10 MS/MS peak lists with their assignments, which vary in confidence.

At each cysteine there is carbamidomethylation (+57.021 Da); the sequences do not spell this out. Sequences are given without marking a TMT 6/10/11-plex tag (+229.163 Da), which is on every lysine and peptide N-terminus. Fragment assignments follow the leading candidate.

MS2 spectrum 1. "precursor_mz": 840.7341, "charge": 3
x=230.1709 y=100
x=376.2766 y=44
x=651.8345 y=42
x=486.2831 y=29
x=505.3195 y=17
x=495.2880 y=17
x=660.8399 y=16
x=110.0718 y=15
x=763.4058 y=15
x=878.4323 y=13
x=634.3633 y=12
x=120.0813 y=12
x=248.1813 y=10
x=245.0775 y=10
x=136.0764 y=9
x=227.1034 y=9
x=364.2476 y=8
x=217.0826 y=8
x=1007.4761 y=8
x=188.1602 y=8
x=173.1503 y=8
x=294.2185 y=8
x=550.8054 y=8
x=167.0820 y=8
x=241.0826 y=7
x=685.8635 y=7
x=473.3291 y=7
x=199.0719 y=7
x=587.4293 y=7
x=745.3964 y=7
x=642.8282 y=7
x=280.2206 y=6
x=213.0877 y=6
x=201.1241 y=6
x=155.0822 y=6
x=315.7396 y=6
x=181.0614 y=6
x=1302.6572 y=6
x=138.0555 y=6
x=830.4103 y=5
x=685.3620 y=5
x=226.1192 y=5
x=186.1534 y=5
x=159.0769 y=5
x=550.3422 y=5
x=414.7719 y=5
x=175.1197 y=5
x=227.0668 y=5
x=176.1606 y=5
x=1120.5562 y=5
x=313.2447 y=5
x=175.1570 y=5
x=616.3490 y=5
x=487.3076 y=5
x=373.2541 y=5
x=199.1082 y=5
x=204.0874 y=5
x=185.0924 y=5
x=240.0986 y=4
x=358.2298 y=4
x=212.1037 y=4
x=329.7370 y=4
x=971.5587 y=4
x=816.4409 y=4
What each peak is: {"cleaved tag": 230.1709, "y1": 376.2766, "b8-H3PO4^2": 651.8345, "b5-H3PO4^2": 486.2831, "y2": 505.3195, "y4": 763.4058, "y5": 878.4323, "y3": 634.3633, "b3-H3PO4^2": 364.2476, "y6": 1007.4761, "b1^2": 294.2185, "b6-H3PO4^2": 550.8054, "b1": 587.4293, "y4-H2O": 745.3964, "b8-H3PO4": 1302.6572, "b11-H3PO4^2": 830.4103, "y7": 1120.5562, "y3-H2O": 616.3490, "y2-H2O": 487.3076, "b2^2": 329.7370, "b5-H3PO4": 971.5587}
Match: KAS[Phospho]EDESDLEDEEEK - 0.95 or KASEDES[Phospho]DLEDEEEK - 0.05
These differ only in where the modification sits.
Elemental formula: C93[13C]12H170N20[15N]3O45P
Precursor mass error: +1.3 ppm

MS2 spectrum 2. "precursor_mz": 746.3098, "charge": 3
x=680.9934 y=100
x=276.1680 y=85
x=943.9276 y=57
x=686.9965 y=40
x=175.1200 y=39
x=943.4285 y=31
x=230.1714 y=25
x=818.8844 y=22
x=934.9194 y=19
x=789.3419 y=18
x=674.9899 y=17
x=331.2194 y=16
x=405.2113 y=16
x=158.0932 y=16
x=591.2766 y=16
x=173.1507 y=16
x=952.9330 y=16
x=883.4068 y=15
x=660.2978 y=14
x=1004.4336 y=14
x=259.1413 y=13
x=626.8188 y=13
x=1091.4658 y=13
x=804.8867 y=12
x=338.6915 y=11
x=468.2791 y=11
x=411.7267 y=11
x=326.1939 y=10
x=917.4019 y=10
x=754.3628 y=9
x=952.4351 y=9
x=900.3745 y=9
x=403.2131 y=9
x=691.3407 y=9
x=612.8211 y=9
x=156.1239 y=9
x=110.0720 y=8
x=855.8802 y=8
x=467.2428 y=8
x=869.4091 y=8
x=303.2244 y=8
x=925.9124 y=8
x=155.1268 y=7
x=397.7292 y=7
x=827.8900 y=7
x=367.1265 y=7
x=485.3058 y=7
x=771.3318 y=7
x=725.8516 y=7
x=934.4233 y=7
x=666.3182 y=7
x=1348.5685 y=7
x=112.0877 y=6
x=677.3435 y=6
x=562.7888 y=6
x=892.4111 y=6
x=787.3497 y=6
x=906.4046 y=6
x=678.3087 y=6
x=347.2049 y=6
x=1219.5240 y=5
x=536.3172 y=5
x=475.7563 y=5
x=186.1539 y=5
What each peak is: {"y2": 276.1680, "y1": 175.1200, "cleaved tag": 230.1714, "y7-H3PO4": 789.3419, "b1": 331.2194, "y3": 405.2113, "y1-NH3": 158.0932, "y5": 591.2766, "y6-H3PO4": 660.2978, "y9-H3PO4": 1004.4336, "y2-NH3": 259.1413, "b9-H3PO4^2": 626.8188, "y10-H3PO4": 1091.4658, "b2": 468.2791, "b5-H3PO4^2": 411.7267, "y8-H3PO4": 917.4019, "b10-H3PO4^2": 691.3407, "H immonium": 110.0720, "a1": 303.2244, "y12-H3PO4": 1348.5685, "R-NH3 immonium": 112.0877, "b8-H3PO4^2": 562.7888, "b4-H3PO4^2": 347.2049, "y11-H3PO4": 1219.5240, "b6-H3PO4^2": 475.7563}
Match: THS[Phospho]REQSSQES[Phospho]GEETR - 0.98
Elemental formula: C78[13C]4H136N27[15N]O41P2
Precursor mass error: +3.5 ppm

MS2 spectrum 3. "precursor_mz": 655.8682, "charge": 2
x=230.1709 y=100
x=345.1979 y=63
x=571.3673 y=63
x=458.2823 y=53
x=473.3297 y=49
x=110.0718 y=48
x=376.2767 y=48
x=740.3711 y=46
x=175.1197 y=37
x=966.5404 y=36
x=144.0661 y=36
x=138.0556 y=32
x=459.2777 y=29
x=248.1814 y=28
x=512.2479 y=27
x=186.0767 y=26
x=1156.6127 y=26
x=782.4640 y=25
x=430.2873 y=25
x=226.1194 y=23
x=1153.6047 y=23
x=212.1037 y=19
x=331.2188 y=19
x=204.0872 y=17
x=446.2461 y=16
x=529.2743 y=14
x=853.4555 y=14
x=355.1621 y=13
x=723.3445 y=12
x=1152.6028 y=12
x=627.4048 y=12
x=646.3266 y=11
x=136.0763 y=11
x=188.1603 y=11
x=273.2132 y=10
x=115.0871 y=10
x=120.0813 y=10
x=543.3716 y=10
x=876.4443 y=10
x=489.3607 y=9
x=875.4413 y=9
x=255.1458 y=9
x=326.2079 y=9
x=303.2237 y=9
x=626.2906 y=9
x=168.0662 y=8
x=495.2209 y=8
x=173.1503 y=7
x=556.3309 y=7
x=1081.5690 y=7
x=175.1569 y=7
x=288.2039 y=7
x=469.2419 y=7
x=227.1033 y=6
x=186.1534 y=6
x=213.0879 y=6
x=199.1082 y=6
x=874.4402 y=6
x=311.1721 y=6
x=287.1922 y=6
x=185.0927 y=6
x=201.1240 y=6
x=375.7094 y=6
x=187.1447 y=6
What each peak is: {"cleaved tag": 230.1709, "b1": 345.1979, "b3": 571.3673, "b2": 458.2823, "y6": 740.3711, "y1": 175.1197, "y8": 966.5404, "b2+i": 459.2777, "a2": 430.2873, "y7": 853.4555, "y6-NH3": 723.3445, "a3": 543.3716, "y2": 288.2039}
Match: DLLLGT[Phospho]TLR - 0.70 or DLLLGTT[Phospho]LR - 0.30
These differ only in where the modification sits.

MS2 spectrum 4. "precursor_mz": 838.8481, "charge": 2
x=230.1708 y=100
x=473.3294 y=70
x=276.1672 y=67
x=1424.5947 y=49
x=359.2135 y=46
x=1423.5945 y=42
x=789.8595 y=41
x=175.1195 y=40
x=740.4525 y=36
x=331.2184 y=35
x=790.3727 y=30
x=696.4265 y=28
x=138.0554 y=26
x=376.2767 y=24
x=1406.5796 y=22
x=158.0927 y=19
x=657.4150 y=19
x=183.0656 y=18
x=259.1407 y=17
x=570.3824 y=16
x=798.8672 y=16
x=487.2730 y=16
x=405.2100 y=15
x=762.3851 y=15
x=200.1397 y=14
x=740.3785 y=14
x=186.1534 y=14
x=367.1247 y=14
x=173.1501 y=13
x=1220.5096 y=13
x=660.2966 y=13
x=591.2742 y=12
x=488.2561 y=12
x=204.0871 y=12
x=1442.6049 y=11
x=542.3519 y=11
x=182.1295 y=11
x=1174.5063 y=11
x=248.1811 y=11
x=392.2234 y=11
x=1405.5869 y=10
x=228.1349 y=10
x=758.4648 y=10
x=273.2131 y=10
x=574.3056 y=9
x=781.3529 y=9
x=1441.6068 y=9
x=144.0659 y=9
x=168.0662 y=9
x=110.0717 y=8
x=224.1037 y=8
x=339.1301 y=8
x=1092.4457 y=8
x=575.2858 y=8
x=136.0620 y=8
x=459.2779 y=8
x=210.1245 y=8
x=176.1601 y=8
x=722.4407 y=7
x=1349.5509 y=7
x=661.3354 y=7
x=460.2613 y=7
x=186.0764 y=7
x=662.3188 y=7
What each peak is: {"cleaved tag": 230.1708, "y2": 276.1672, "b1": 359.2135, "precursor-H3PO4^2": 789.8595, "y1": 175.1195, "a1": 331.2184, "b5": 790.3727, "y1-NH3": 158.0927, "y2-NH3": 259.1407, "b2": 487.2730, "y3": 405.2100, "a5": 762.3851, "y11-H3PO4": 1220.5096, "y6-H3PO4": 660.2966, "y5": 591.2742, "b9-H3PO4": 1174.5063, "b3": 574.3056, "y10-H3PO4": 1092.4457, "a2": 459.2779, "b4": 661.3354}
Match: EQSSQ[Deamidated]ES[Phospho]GEETR - 0.95
Elemental formula: C59[13C]4H103N17[15N]O33P
Precursor mass error: +2.3 ppm

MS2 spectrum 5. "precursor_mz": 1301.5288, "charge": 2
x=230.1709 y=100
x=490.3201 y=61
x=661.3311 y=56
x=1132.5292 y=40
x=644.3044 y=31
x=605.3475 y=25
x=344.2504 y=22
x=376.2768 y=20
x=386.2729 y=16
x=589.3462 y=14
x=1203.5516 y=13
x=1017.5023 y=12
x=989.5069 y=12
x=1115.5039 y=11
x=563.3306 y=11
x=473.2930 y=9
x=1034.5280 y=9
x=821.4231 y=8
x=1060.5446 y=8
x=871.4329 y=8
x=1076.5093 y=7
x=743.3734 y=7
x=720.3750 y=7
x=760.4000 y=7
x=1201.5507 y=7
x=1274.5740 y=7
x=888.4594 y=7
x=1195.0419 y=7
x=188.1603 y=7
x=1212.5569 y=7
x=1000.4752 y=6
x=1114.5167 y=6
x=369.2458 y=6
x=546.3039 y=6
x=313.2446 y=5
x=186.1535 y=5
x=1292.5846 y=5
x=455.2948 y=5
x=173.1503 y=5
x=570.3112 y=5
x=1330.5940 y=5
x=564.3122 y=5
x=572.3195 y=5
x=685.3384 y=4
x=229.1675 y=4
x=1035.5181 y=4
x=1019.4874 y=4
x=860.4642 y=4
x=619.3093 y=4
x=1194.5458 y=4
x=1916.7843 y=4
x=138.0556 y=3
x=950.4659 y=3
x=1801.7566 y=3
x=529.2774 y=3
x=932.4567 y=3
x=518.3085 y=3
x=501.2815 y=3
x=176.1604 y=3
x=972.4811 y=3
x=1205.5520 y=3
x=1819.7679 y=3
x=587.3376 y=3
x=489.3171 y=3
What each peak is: {"cleaved tag": 230.1709, "y2": 490.3201, "b3": 661.3311, "b7": 1132.5292, "b3-NH3": 644.3044, "y3": 605.3475, "y1": 376.2768, "b1": 386.2729, "b6": 1017.5023, "a6": 989.5069, "b7-NH3": 1115.5039, "y2-NH3": 473.2930, "y5": 821.4231, "b5-NH3": 871.4329, "y8-H3PO4": 1076.5093, "b4-NH3": 743.3734, "y4": 720.3750, "b4": 760.4000, "b8-H3PO4": 1201.5507, "b5": 888.4594, "b6-NH3": 1000.4752, "b7-H2O": 1114.5167, "b2": 546.3039, "b9-H3PO4": 1330.5940, "y7-H3PO4": 1019.4874, "a5": 860.4642, "y6": 950.4659, "b2-NH3": 529.2774, "y6-H2O": 932.4567, "a2": 518.3085, "y9-H3PO4": 1205.5520, "y3-H2O": 587.3376}
Match: RCDVQEDS[Phospho]EGS[Phospho]ETDDNK - 0.99
Elemental formula: C90[13C]8H160N26[15N]2O48P2S
Precursor mass error: +3.3 ppm

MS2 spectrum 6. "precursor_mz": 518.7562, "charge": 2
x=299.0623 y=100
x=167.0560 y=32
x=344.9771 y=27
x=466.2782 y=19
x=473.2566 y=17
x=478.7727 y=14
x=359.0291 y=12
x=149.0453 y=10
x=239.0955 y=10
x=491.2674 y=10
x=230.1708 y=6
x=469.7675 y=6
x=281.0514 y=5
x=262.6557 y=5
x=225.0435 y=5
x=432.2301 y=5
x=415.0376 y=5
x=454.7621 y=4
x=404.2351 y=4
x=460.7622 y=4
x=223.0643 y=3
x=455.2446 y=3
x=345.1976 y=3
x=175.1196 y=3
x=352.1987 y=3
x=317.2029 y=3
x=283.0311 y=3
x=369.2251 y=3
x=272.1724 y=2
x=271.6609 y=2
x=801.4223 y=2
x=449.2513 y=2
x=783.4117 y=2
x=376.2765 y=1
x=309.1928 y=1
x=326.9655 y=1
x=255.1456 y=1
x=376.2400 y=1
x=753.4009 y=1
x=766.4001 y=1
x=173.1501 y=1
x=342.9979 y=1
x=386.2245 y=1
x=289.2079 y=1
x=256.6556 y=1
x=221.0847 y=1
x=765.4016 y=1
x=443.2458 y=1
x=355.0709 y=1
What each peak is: {"y4": 466.2782, "b3-H3PO4": 473.2566, "cleaved tag": 230.1708, "precursor-H3PO4^2": 469.7675, "b2": 404.2351, "y1": 175.1196, "y3-NH3": 352.1987, "b1": 317.2029, "y3": 369.2251, "y2": 272.1724, "y4-NH3": 449.2513, "y2-NH3": 255.1456, "a2": 376.2400, "b2-H2O": 386.2245, "a1": 289.2079}
Match: SSS[Phospho]PPPR - 0.95
Elemental formula: C38[13C]4H71N11[15N]O16P
Precursor mass error: +2.4 ppm

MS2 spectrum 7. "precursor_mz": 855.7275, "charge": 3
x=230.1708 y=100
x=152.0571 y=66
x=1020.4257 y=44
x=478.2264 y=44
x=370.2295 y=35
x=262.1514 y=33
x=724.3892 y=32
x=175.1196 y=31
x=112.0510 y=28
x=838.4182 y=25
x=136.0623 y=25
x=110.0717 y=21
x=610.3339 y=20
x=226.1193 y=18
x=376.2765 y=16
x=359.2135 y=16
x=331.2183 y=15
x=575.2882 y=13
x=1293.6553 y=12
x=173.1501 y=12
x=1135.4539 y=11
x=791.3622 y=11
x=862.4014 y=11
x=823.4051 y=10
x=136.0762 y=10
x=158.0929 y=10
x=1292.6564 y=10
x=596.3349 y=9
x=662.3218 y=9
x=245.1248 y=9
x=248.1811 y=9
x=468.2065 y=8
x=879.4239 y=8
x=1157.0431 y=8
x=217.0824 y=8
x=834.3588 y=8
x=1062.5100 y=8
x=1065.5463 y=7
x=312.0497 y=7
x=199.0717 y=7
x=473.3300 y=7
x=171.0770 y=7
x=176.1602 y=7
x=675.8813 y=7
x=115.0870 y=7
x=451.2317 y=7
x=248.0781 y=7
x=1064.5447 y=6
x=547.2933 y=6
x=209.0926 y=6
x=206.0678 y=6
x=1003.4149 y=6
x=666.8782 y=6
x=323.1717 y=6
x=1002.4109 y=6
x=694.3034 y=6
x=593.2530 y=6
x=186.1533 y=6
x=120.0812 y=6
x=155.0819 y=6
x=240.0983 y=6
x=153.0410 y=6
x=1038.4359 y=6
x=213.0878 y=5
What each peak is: {"cleaved tag": 230.1708, "y10-H3PO4": 1020.4257, "y4": 478.2264, "y2": 262.1514, "b9^2": 724.3892, "y1": 175.1196, "b7^2": 610.3339, "b1": 359.2135, "a1": 331.2183, "b3": 575.2882, "y11-H3PO4": 1135.4539, "b5": 791.3622, "b6": 862.4014, "y1-NH3": 158.0929, "b4": 662.3218, "y2-NH3": 245.1248, "y8-H3PO4": 834.3588, "a3": 547.2933, "b8^2": 666.8782, "y5": 593.2530}
Match: ESESEAKLDGETAS[Phospho]DSESR - 0.60 or ESESEAKLDGET[Phospho]ASDSESR - 0.40
These differ only in where the modification sits.

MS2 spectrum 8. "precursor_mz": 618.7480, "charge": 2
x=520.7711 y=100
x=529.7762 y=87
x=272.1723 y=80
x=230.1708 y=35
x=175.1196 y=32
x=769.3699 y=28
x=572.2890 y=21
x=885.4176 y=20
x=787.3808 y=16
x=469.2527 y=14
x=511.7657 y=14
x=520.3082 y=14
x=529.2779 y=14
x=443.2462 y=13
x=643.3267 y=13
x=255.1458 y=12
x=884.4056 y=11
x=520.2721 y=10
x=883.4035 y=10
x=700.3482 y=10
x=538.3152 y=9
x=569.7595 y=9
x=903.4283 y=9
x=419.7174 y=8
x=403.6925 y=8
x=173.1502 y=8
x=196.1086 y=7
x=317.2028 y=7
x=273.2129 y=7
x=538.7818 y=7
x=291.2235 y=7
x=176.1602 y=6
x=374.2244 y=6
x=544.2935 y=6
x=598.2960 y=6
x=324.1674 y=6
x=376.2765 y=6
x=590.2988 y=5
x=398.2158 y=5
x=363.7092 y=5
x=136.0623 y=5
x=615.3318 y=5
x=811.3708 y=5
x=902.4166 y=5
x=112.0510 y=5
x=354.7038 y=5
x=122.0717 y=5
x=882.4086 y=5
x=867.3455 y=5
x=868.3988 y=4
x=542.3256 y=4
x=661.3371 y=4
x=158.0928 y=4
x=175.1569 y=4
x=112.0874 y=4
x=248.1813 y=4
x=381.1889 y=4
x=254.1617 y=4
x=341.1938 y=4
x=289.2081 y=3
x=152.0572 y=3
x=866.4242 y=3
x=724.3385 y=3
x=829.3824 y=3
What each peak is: {"y2": 272.1723, "cleaved tag": 230.1708, "y1": 175.1196, "b4-H3PO4": 572.2890, "y5-H3PO4": 469.2527, "b3-H3PO4": 443.2462, "b5-H3PO4": 643.3267, "y2-NH3": 255.1458, "b6-H3PO4": 700.3482, "precursor-H3PO4^2": 569.7595, "b1": 317.2028, "b2": 374.2244, "y6-H3PO4": 598.2960, "y4-H3PO4": 398.2158, "b7-H3PO4": 867.3455, "y1-NH3": 158.0928, "R-NH3 immonium": 112.0874, "y2-H2O": 254.1617, "y3-H3PO4": 341.1938, "a1": 289.2081}
Match: SGS[Phospho]EAGS[Phospho]PR - 0.99
Elemental formula: C40[13C]4H76N13[15N]O23P2
Precursor mass error: +2.2 ppm

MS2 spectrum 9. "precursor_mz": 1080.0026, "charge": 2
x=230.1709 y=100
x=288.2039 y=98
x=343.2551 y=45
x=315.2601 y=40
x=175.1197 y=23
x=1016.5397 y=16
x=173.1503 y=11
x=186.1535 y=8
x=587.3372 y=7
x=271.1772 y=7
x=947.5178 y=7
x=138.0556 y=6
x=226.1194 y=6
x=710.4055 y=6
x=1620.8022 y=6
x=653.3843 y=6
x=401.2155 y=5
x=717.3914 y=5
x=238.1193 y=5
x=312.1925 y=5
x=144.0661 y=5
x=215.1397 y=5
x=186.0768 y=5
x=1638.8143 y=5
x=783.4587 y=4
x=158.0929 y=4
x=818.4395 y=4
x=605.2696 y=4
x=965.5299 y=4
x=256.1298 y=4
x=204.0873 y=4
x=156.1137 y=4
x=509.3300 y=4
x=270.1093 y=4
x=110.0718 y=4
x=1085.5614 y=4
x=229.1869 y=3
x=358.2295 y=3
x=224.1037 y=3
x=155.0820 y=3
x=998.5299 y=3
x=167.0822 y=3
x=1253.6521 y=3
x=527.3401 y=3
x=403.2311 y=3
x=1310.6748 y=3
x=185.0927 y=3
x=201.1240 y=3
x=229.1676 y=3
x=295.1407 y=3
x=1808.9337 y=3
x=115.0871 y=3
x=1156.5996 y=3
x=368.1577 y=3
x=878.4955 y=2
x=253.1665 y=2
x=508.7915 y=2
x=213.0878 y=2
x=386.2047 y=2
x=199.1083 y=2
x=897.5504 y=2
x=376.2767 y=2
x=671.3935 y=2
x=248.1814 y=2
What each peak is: {"cleaved tag": 230.1709, "y2": 288.2039, "b1": 343.2551, "a1": 315.2601, "y1": 175.1197, "y10": 1016.5397, "y2-NH3": 271.1772, "GPA internal": 226.1194, "b6-H3PO4": 710.4055, "b5-H3PO4": 653.3843, "y7": 717.3914, "y1-NH3": 158.0929, "y8": 818.4395, "b3-H2O": 509.3300, "y11-H3PO4": 1085.5614, "GP internal": 155.0820, "y10-H2O": 998.5299, "PS-H2O internal": 167.0822, "y13-H3PO4": 1253.6521, "b3": 527.3401, "y3": 403.2311, "y14-H3PO4": 1310.6748, "PS internal": 185.0927, "y12-H3PO4": 1156.5996, "b8-H3PO4": 878.4955, "y3-NH3": 386.2047, "PT internal": 199.1083}
Match: LPSGS[Phospho]GPAS[Phospho]PTTGSAVDIR - 0.85 or LPS[Phospho]GSGPAS[Phospho]PTTGSAVDIR - 0.10
These differ only in where the modification sits.
Elemental formula: C82[13C]4H146N23[15N]O36P2
Precursor mass error: -0.2 ppm

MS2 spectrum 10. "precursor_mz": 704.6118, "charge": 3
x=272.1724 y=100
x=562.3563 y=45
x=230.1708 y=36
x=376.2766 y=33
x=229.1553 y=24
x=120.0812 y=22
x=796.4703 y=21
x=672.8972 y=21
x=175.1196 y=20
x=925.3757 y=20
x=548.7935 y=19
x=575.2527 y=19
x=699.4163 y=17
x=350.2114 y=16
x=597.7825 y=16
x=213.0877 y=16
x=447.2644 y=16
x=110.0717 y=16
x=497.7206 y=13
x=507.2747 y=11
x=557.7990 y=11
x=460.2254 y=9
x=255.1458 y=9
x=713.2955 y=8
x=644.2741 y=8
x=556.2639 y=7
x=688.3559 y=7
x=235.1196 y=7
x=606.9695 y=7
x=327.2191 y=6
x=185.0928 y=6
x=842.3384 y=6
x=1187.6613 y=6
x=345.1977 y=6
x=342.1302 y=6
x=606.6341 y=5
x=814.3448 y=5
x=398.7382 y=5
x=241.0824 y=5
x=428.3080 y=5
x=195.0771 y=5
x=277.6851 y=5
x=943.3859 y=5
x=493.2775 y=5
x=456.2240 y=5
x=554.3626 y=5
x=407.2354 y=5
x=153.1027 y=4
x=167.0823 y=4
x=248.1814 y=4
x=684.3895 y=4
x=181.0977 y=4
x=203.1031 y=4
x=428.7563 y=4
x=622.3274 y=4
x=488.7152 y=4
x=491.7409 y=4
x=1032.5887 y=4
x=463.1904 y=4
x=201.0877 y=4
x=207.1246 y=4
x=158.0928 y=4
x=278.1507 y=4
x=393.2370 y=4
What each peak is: {"y2": 562.3563, "cleaved tag": 230.1708, "y1": 376.2766, "y4": 796.4703, "b3": 575.2527, "y3": 699.4163, "y3^2": 350.2114, "y5^2": 447.2644, "H immonium": 110.0717, "b2": 460.2254, "b4-H3PO4": 644.2741, "b1": 345.1977, "y4^2": 398.7382}
Match: DDDS[Phospho]S[Phospho]ET[Phospho]PPHWK - 0.99
Elemental formula: C76[13C]8H127N18[15N]2O37P3
Precursor mass error: +2.0 ppm

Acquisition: The origin of the sample is Mus musculus. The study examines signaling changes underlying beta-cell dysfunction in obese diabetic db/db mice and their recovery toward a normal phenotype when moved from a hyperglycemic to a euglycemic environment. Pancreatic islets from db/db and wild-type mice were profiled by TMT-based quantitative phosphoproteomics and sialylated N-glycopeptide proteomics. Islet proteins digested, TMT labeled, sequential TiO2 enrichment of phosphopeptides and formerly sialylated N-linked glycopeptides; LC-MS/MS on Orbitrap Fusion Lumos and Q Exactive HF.